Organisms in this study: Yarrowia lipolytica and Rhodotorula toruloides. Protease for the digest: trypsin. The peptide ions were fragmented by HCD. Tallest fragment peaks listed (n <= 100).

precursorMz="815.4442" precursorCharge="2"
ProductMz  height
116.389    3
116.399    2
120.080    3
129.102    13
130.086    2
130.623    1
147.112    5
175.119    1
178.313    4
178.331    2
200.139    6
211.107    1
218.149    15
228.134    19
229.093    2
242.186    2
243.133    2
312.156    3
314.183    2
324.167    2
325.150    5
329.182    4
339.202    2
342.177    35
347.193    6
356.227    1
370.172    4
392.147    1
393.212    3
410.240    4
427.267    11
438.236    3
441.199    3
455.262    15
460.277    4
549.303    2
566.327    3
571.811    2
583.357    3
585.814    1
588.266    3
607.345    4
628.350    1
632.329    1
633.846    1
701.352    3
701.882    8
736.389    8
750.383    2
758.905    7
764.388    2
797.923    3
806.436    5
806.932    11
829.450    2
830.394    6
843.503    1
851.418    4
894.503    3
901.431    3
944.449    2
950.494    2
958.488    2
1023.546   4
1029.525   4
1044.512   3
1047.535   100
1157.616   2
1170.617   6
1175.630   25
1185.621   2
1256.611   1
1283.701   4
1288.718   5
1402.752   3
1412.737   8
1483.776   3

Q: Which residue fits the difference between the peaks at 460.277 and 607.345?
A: The interval measures 147.068 and matches phenylalanine (F), residue mass 147.068.

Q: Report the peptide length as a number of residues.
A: 14 residues in total.

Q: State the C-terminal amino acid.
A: Lysine [K].

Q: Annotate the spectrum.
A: imm F (120.080), y1-H2O (129.102), y1-NH3 (130.086), y1 (147.112), a2 (200.139), b2-NH3 (211.107), y2 (218.149), b2 (228.134), NN internal (229.093), LK internal (242.186), LE internal (243.133), PVD internal (312.156), a3 (314.183), b3-H2O (324.167), b3-NH3 (325.150), y3-H2O (329.182), b3 (342.177), y3 (347.193), NLK internal (356.227), DEF internal (392.147), a4 (427.267), b4-NH3 (438.236), PVDE internal (441.199), b4 (455.262), y4 (460.277), b5-NH3 (566.327), b5 (583.357), b10++ (585.814), PVDEF internal (588.266), y5 (607.345), b11-NH3++ (633.846), PVDEFL internal (701.352), y12++ (701.882), y6 (736.389), y13-NH3++ (750.383), y13++ (758.905), parent-H2O++ (806.436), parent-NH3++ (806.932), y7 (851.418), b8 (894.503), b9 (1023.546), y9-H2O (1029.525), y9 (1047.535), y10-H2O (1157.616), b10 (1170.617), y10 (1175.630), b11 (1283.701), y11 (1288.718), y12 (1402.752), b12 (1412.737), b13 (1483.776)

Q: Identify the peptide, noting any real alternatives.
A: LNNLKPVDEFLEAK
Reliability: very strong, 99%

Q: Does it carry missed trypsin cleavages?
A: Zero.

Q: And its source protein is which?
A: 5-methyltetrahydropteroyltriglutamate--homocysteine S-methyltransferase (Rt10032_c10g4171, A0A511KL18, Rhodotorula toruloides), residues 136 to 149 (other genes whose proteins hold it: 3).

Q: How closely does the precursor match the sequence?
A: By calculation the m/z is 815.4460, which means an error of -2.2 ppm.